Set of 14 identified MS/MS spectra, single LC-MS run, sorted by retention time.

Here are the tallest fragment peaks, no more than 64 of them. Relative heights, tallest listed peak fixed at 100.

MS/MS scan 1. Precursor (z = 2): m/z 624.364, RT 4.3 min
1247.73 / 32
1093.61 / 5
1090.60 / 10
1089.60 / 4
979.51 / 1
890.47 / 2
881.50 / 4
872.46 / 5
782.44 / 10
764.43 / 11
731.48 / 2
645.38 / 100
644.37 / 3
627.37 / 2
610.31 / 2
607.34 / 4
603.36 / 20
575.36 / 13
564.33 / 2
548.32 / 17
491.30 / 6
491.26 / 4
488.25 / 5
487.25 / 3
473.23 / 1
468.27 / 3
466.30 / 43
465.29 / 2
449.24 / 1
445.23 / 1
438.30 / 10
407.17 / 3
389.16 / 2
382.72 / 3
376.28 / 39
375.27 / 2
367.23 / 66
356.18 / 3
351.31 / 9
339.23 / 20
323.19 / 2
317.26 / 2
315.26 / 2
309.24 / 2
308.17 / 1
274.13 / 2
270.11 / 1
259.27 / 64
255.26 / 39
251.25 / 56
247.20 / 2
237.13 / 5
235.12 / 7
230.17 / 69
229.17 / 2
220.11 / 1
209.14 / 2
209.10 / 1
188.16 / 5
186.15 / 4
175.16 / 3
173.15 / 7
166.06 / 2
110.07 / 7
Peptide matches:
#1 [TMT6plex]-HVHPGDK[TMT6plex] [90%]
Matched intensity: 65%
Bonds covered: 6 of 6
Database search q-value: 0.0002
Order not fixed by the main ion series: none
Assigned peaks: 110.07 H immonium | 209.14 internal-VH-CO | 230.17 intact tag | 235.12 internal-HP | 237.13 internal-VH | 270.11 internal-PGD | 323.19 y4++ | 339.23 a1 | 367.23 b1 | 376.28 y1 | 382.72 y5-H2O++ | 407.17 internal-HPGD | 438.30 a2 | 466.30 b2 | 491.30 y2 | 548.32 y3 | 575.36 a3 | 603.36 b3 | 627.37 y4-H2O | 645.38 y4 | 764.43 y5-H2O | 782.44 y5 | 872.46 b6 | 881.50 y6 | 1247.73 precursor

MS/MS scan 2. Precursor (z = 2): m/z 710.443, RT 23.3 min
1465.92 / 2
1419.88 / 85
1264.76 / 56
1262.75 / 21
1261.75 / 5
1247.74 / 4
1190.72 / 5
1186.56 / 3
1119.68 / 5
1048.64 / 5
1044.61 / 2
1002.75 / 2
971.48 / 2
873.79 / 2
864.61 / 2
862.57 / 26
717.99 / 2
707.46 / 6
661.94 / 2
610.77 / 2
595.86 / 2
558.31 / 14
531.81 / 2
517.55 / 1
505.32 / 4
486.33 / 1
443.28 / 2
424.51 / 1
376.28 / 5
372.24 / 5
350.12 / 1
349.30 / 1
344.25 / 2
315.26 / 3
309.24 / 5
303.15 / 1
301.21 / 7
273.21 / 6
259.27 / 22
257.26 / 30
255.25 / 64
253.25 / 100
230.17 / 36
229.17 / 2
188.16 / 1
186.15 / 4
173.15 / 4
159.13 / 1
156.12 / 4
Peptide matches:
#1 [TMT6plex]-AAADK[TMT6plex]EK[TMT6plex] [90%]
Matched intensity: 36%
Bonds covered: 6 of 6
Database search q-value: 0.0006
Order not fixed by the main ion series: none
Assigned peaks: 230.17 intact tag | 273.21 a1 | 301.21 b1 | 344.25 a2 | 372.24 b2 | 376.28 y1 | 443.28 b3 | 505.32 y2 | 558.31 b4 | 862.57 y3 | 1044.61 b6 | 1048.64 y5 | 1119.68 y6 | 1419.88 precursor

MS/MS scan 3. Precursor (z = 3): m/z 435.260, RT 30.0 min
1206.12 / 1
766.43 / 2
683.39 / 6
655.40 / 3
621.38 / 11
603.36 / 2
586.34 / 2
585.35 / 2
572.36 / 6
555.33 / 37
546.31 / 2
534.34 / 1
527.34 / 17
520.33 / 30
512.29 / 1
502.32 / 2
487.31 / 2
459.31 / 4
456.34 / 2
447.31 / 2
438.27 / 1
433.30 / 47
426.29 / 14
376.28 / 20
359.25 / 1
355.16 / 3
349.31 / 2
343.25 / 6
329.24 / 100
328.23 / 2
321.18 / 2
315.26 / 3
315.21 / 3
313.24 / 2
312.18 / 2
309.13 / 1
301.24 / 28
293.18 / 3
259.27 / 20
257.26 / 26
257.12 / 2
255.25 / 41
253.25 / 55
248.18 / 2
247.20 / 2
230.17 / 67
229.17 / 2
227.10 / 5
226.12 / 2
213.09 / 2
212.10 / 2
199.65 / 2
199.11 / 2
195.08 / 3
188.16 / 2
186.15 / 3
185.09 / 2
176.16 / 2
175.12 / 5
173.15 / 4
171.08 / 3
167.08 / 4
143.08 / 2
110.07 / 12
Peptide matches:
#1 [TMT6plex]-VPEQTSGK[TMT6plex] [99%]
Matched intensity: 61%
Bonds covered: 7 of 7
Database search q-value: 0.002
Order not fixed by the main ion series: none
Assigned peaks: 199.11 internal-PE-CO | 227.10 internal-PE | 230.17 intact tag | 301.24 a1 | 329.24 b1 | 355.16 internal-PEQ | 359.25 y1-NH3 | 376.28 y1 | 426.29 b2 | 433.30 y2 | 502.32 y3-H2O | 520.33 y3 | 527.34 a3 | 555.33 b3 | 603.36 y4-H2O | 621.38 y4 | 655.40 a4 | 683.39 b4 | 766.43 b5-H2O

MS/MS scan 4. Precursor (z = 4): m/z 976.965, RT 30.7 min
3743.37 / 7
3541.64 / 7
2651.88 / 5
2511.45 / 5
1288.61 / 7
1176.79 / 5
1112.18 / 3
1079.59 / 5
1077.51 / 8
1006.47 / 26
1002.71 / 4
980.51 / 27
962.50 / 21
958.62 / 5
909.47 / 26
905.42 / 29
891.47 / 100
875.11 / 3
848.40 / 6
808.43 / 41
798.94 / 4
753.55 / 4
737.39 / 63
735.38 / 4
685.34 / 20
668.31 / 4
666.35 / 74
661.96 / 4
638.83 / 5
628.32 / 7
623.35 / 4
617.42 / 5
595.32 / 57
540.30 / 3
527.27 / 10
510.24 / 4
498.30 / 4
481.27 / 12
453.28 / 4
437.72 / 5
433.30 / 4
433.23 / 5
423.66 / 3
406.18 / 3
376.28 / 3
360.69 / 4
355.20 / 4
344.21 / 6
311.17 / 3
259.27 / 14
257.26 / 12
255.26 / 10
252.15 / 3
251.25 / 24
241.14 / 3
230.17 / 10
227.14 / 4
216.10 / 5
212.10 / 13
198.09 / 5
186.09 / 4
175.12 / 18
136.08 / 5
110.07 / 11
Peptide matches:
#1 [TMT6plex]-NHNAAATAVNTLGQGQNHTTGTGGNPNATGYGTGGTHR [90%]
Matched intensity: 79%
Bonds covered: 18 of 37
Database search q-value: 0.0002
Order not fixed by the main ion series: N10-N25, P26-N27, G34-H37
Assigned peaks: 110.07 H immonium | 136.08 Y immonium | 175.12 y1 | 186.09 internal-NA | 198.09 internal-NT-H2O | 212.10 internal-NP | 216.10 internal-NT | 230.17 intact tag | 241.14 b2++ | 344.21 b1 | 360.69 b5-NH3++ | 453.28 a2 | 481.27 b2 | 510.24 y5-NH3 | 527.27 y5 | 540.30 b9++ | 595.32 b3 | 628.32 y6 | 638.83 b11-H2O++ | 666.35 b4 | 668.31 y7-NH3 | 685.34 y7 | 737.39 b5 | 808.43 b6 | 848.40 y8 | 891.47 b7-H2O | 905.42 y9 | 909.47 b7 | 962.50 b8-H2O | 980.51 b8 | 1006.47 y10 | 1077.51 y11 | 1079.59 b9 | 1288.61 y13

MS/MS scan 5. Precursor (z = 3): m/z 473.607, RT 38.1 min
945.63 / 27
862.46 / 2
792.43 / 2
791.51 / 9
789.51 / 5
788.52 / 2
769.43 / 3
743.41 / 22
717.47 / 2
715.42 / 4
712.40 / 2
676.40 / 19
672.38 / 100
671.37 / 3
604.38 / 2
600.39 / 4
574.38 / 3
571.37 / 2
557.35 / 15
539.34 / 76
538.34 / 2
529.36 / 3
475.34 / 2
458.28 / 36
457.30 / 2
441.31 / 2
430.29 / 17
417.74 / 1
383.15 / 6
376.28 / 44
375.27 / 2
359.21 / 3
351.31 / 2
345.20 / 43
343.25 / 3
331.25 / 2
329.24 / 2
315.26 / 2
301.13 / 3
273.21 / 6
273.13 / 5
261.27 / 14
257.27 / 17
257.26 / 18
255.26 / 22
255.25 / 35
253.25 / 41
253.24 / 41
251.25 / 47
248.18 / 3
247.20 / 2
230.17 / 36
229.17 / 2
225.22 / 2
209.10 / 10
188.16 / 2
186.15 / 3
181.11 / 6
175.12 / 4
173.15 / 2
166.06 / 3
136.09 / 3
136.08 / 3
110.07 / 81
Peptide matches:
#1 [TMT6plex]-DIVDAHYK[TMT6plex] [99%]
Matched intensity: 59%
Bonds covered: 7 of 7
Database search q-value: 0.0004
Order not fixed by the main ion series: none
Assigned peaks: 110.07 H immonium | 136.08 Y immonium | 181.11 internal-AH-CO | 209.10 internal-AH | 230.17 intact tag | 273.13 internal-HY-CO | 301.13 internal-HY | 345.20 b1 | 376.28 y1 | 430.29 a2 | 458.28 b2 | 529.36 a3 | 539.34 y2 | 557.35 b3 | 672.38 b4 | 676.40 y3 | 715.42 a5 | 743.41 b5 | 862.46 y5

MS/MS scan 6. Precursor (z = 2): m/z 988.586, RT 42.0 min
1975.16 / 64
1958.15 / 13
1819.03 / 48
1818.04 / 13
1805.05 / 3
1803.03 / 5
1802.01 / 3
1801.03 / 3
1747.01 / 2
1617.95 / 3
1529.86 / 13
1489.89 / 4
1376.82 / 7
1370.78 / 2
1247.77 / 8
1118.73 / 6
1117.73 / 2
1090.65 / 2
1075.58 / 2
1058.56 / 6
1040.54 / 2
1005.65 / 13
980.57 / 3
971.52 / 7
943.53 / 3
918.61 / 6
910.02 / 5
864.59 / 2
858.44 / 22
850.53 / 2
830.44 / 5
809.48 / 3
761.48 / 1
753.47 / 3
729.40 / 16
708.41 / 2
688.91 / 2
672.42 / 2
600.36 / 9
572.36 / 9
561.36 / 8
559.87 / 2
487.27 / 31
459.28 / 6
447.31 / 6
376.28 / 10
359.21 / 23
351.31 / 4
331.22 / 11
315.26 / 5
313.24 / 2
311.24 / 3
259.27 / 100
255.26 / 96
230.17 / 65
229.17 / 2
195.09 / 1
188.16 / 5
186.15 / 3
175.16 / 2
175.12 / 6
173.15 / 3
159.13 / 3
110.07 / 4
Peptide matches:
#1 [TMT6plex]-EQIEELSK[TMT6plex]NAK[TMT6plex] [99%]
Matched intensity: 42%
Bonds covered: 10 of 10
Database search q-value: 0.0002
Order not fixed by the main ion series: none
Assigned peaks: 230.17 intact tag | 331.22 a1 | 359.21 b1 | 376.28 y1 | 447.31 y2 | 459.28 a2 | 487.27 b2 | 559.87 y6++ | 561.36 y3 | 572.36 a3 | 600.36 b3 | 672.42 internal-LSK[TMT6plex]N | 688.91 y8++ | 708.41 b8++ | 729.40 b4 | 809.48 y10++ | 830.44 a5 | 858.44 b5 | 918.61 y4 | 943.53 a6 | 971.52 b6 | 1005.65 y5 | 1040.54 b7-H2O | 1058.56 b7 | 1118.73 y6 | 1247.77 y7 | 1376.82 y8 | 1489.89 y9 | 1529.86 b9 | 1617.95 y10

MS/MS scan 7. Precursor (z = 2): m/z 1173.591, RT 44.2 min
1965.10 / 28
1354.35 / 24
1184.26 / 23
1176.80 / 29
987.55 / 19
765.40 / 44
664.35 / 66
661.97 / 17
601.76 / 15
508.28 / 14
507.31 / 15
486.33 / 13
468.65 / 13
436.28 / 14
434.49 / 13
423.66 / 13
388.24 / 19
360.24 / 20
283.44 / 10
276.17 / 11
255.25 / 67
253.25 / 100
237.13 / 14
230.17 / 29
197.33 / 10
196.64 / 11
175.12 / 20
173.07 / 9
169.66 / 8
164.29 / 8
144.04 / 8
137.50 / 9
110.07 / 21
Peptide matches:
#1 [TMT6plex]-GTFETIHVQDATGHEFATR [90%]
Matched intensity: 33%
Bonds covered: 5 of 18
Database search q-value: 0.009
Order not fixed by the main ion series: G1-T2, F3-E4, I6-A17
Assigned peaks: 110.07 H immonium | 175.12 y1 | 230.17 intact tag | 276.17 y2 | 360.24 a2 | 388.24 b2 | 507.31 a3 | 664.35 b4 | 765.40 b5

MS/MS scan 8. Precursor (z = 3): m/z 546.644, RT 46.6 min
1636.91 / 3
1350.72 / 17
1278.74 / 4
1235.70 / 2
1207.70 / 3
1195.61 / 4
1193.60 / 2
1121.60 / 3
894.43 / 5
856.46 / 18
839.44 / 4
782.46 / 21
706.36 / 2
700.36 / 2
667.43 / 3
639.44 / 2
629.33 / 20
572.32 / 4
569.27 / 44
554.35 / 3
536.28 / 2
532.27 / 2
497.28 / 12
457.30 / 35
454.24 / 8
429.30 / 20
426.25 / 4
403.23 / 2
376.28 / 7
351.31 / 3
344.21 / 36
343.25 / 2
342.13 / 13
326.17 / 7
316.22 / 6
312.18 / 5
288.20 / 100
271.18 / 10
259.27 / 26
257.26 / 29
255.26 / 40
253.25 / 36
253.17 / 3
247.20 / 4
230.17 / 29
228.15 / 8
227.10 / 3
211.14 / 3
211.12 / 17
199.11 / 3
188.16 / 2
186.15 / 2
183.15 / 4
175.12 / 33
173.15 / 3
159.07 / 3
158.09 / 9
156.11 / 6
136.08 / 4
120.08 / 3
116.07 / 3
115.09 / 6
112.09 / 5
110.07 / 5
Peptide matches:
#1 [TMT6plex]-NLPLDARPEDLR [98%]
Matched intensity: 59%
Bonds covered: 10 of 11
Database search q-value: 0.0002
Source protein: Serine/arginine-rich SC35-like splicing factor scl28 (KIW84_041059, A0A9D4XAI9)
Order not fixed by the main ion series: A6-R7
Assigned peaks: 112.09 R-NH3 immonium | 158.09 y1-NH3 | 175.12 y1 | 183.15 internal-LP-CO | 199.11 internal-PE-CO | 211.14 internal-LP | 227.10 internal-PE | 228.15 internal-AR | 230.17 intact tag | 271.18 y2-NH3 | 288.20 y2 | 316.22 a1 | 326.17 internal-PLD | 342.13 internal-PED | 344.21 b1 | 403.23 y3 | 429.30 a2 | 454.24 internal-ARPE | 457.30 b2 | 532.27 y4 | 554.35 b3 | 629.33 y5 | 639.44 a4 | 667.43 b4 | 782.46 b5 | 839.44 y7-NH3 | 856.46 y7 | 1207.70 a9 | 1235.70 b9 | 1350.72 b10

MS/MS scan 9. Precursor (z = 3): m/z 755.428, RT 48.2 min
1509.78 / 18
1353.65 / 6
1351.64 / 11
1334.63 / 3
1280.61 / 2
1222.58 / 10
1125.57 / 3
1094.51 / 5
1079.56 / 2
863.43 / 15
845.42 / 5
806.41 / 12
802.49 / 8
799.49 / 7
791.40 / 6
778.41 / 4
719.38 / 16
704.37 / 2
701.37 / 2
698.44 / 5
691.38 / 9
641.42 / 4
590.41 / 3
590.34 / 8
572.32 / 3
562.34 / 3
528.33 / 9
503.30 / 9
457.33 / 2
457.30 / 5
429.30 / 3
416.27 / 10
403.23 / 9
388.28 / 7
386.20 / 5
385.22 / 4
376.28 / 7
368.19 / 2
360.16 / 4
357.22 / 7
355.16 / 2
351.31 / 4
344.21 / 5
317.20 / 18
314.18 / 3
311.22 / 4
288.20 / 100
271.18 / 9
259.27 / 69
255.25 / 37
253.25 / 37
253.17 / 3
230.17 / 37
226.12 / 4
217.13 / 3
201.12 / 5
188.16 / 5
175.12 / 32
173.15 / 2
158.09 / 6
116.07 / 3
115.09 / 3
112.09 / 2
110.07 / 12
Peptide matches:
#1 [TMT6plex]-NIAIGTPQEATHPDTLK[TMT6plex] [90%]
Matched intensity: 16%
Bonds covered: 9 of 16
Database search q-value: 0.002
Source protein: Probable aquaporin TIP-type (tip1-1, Q9XGG6)
Order not fixed by the main ion series: P7-H12, P13-D14, T15-L16
Assigned peaks: 110.07 H immonium | 230.17 intact tag | 344.21 b1 | 376.28 y1 | 429.30 a2 | 457.30 b2 | 528.33 b3 | 590.41 y3 | 641.42 b4 | 698.44 b5 | 799.49 b6 | 802.49 y5

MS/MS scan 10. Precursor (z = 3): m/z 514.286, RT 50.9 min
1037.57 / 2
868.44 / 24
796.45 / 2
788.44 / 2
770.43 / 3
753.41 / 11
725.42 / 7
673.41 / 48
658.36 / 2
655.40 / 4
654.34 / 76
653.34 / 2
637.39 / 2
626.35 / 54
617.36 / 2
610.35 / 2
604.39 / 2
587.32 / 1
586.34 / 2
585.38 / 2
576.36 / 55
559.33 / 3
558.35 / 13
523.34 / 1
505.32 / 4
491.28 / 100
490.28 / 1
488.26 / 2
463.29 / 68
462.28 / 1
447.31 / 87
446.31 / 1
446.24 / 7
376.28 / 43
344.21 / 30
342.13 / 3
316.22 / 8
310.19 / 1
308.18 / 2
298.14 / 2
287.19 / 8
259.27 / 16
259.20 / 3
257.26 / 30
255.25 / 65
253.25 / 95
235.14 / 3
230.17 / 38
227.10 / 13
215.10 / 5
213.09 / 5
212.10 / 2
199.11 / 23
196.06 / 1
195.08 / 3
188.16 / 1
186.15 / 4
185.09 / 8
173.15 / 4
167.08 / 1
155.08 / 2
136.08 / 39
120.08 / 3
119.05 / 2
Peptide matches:
#1 [TMT6plex]-GGFYVDPEAK[TMT6plex] [99%]
Matched intensity: 74%
Bonds covered: 9 of 9
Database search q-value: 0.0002
Order not fixed by the main ion series: none
Assigned peaks: 120.08 F immonium | 136.08 Y immonium | 185.09 internal-DP-CO | 199.11 internal-PE-CO | 213.09 internal-DP | 215.10 internal-VD | 227.10 internal-PE | 230.17 intact tag | 259.20 a1 | 287.19 b1 | 298.14 internal-PEA | 316.22 a2 | 342.13 internal-DPE | 344.21 b2 | 376.28 y1 | 447.31 y2 | 463.29 a3 | 491.28 b3 | 558.35 y3-H2O | 559.33 y3-NH3 | 576.36 y3 | 626.35 a4 | 654.34 b4 | 655.40 y4-H2O | 673.41 y4 | 725.42 a5 | 753.41 b5 | 770.43 y5-H2O | 788.44 y5 | 868.44 b6

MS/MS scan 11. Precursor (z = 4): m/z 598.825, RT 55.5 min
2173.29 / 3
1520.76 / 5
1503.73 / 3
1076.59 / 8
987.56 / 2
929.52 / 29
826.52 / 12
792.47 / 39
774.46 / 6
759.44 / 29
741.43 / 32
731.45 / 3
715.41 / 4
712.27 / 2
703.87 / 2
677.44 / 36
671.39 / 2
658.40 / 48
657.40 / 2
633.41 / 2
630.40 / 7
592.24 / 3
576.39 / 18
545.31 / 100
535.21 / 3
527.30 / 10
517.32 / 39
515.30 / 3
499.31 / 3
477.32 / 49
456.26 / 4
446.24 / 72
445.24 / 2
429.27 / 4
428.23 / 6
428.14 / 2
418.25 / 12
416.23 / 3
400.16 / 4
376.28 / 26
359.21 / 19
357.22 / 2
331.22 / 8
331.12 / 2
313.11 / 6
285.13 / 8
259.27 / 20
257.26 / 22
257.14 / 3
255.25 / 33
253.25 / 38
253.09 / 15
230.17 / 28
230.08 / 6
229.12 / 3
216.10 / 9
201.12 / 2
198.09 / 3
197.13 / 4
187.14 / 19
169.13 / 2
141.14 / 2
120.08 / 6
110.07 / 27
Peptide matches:
#1 [TMT6plex]-ESVLTLDNTNFHDTVTK[TMT6plex] [99%]
Matched intensity: 79%
Bonds covered: 14 of 16
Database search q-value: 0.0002
Source protein: Protein disulfide-isomerase (KIW84_052612, A0A9D4WP68)
Order not fixed by the main ion series: N8-N10
Assigned peaks: 110.07 H immonium | 120.08 F immonium | 198.09 internal-NT-H2O | 201.12 internal-TV | 216.10 internal-NT | 229.12 internal-LD | 230.08 internal-DN | 230.17 intact tag | 253.09 internal-HD | 257.14 internal-FH-CO | 285.13 internal-FH | 313.11 internal-DNT-H2O | 331.12 internal-DNT | 331.22 a1 | 359.21 b1 | 376.28 y1 | 400.16 internal-FHD | 418.25 a2 | 428.23 b2-H2O | 446.24 b2 | 456.26 y6-H2O++ | 477.32 y2 | 517.32 a3 | 527.30 b3-H2O | 545.31 b3 | 576.39 y3 | 630.40 a4 | 658.40 b4 | 677.44 y4 | 731.45 a5 | 741.43 b5-H2O | 759.44 b5 | 774.46 y5-H2O | 792.47 y5 | 929.52 y6 | 987.56 b7 | 1076.59 y7 | 1503.73 y11-NH3 | 1520.76 y11

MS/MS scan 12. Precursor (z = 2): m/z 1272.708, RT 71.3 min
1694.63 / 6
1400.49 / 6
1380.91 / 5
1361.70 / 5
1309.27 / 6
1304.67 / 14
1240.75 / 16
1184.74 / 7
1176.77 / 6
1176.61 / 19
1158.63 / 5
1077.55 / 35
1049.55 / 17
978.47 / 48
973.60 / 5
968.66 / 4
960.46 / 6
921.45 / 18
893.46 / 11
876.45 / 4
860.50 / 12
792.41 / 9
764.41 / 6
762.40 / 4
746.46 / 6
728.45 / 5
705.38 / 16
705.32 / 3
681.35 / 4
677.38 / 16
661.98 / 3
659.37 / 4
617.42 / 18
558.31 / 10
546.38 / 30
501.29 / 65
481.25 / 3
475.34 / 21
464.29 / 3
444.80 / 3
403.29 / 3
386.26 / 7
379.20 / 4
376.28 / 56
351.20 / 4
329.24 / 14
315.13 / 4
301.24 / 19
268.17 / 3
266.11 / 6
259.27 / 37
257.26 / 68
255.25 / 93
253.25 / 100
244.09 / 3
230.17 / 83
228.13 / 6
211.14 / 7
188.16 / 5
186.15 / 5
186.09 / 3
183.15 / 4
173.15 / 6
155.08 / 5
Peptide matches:
#1 [TMT6plex]-VGDGFSEGVVQGPLINEAAVK[TMT6plex] [99%]
Matched intensity: 60%
Bonds covered: 18 of 20
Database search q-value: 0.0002
Source protein: Succinate-semialdehyde dehydrogenase (KIW84_010327, A0A9D4YJN2)
Order not fixed by the main ion series: P13-I15
Assigned peaks: 155.08 internal-GP | 183.15 internal-PL-CO | 186.09 internal-QG | 211.14 internal-PL | 228.13 internal-VQ | 230.17 intact tag | 244.09 internal-NE | 268.17 internal-GPL | 301.24 a1 | 315.13 internal-NEA | 329.24 b1 | 376.28 y1 | 386.26 b2 | 475.34 y2 | 501.29 b3 | 546.38 y3 | 558.31 b4 | 617.42 y4 | 677.38 a5 | 705.38 b5 | 728.45 y5-H2O | 746.46 y5 | 764.41 a6 | 792.41 b6 | 860.50 y6 | 893.46 a7 | 921.45 b7 | 960.46 b8-H2O | 978.47 b8 | 1049.55 a9 | 1077.55 b9 | 1176.61 b10 | 1240.75 y10 | 1304.67 b11 | 1361.70 b12

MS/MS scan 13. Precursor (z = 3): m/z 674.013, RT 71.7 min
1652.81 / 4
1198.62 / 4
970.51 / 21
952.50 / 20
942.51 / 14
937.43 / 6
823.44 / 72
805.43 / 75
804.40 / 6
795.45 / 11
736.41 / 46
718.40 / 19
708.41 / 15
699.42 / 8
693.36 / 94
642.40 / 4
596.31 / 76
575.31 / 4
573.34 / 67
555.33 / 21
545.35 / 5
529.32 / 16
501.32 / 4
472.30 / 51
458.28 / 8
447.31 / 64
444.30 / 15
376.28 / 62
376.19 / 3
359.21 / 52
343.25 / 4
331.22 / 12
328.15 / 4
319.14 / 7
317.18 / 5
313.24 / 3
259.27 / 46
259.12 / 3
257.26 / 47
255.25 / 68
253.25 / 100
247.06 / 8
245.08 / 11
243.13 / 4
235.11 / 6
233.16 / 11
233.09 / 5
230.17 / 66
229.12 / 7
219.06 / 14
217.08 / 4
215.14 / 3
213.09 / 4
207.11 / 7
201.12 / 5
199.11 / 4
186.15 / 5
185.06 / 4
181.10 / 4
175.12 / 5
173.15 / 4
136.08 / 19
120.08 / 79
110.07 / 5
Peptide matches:
#1 [+229.1629]-EITYSFIDEPC[+45.9877]AK[+229.1629] [90%]
Source protein: ARM repeat superfamily protein (KIW84_075582, A0A9D4VX26)
Assigned peaks: 120.08 F immonium | 136.08 Y immonium | 201.12 internal-ID-CO | 207.11 internal-SF-CO | 215.14 internal-IT | 217.08 internal-DE-CO | 219.06 internal-PC[+45.9877]-CO | 229.12 internal-ID | 230.17 intact tag | 235.11 internal-SF | 245.08 internal-DE | 247.06 internal-PC[+45.9877] | 331.22 a1 | 359.21 b1 | 376.19 internal-FID | 376.28 y1 | 444.30 a2 | 447.31 y2 | 472.30 b2 | 545.35 a3 | 555.33 b3-H2O | 573.34 b3 | 596.31 y3 | 693.36 y4 | 708.41 a4 | 718.40 b4-H2O | 736.41 b4 | 795.45 a5 | 804.40 y5-H2O | 805.43 b5-H2O | 823.44 b5 | 937.43 y6 | 942.51 a6 | 952.50 b6-H2O | 970.51 b6 | 1198.62 b8

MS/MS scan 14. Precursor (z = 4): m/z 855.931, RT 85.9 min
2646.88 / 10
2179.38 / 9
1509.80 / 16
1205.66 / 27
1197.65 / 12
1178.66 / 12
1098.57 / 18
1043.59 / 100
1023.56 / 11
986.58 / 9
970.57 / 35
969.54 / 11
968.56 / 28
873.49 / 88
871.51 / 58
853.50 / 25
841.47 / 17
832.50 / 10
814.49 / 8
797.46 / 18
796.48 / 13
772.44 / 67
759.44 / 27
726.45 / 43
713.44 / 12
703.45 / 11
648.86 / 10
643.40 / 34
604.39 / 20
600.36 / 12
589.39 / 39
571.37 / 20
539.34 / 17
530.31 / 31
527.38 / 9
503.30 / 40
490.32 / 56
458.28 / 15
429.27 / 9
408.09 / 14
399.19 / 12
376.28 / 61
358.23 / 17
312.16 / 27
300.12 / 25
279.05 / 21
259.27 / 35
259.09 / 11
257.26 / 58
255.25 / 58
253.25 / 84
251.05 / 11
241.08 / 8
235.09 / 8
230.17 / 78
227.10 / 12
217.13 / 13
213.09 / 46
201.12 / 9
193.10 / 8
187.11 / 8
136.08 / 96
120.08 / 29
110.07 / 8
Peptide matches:
#1 [+229.1629]-QATLETLGYIC[+45.9877]EEVSPDVVEQDHVNK[+229.1629] [90%]
Source protein: Importin subunit beta-1 (KIW84_070679, A0A9D4ZUS0)
Assigned peaks: 110.07 H immonium | 136.08 Y immonium | 187.11 internal-VS | 213.09 internal-PD | 230.17 intact tag | 241.08 internal-EE-H2O | 251.05 internal-C[+45.9877]E-CO | 259.09 internal-EE | 279.05 internal-C[+45.9877]E | 300.12 internal-SPD | 312.16 internal-PDV | 358.23 b1 | 376.28 y1 | 399.19 internal-VSPD | 408.09 internal-C[+45.9877]EE | 429.27 b2 | 490.32 y2 | 530.31 b3 | 589.39 y3 | 643.40 b4 | 648.86 y9++ | 726.45 y4 | 772.44 b5 | 841.47 y5 | 873.49 b6 | 968.56 b7-H2O | 969.54 y6 | 986.58 b7 | 1043.59 b8 | 1098.57 y7 | 1197.65 y8

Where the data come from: Material from Lathyrus oleraceus subsp. oleraceus was analysed. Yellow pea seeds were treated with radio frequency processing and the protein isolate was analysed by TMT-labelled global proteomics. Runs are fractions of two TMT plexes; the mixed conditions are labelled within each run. The sample: material: seed protein isolate. The digesting enzyme was trypsin. Spectrometer: Q Exactive.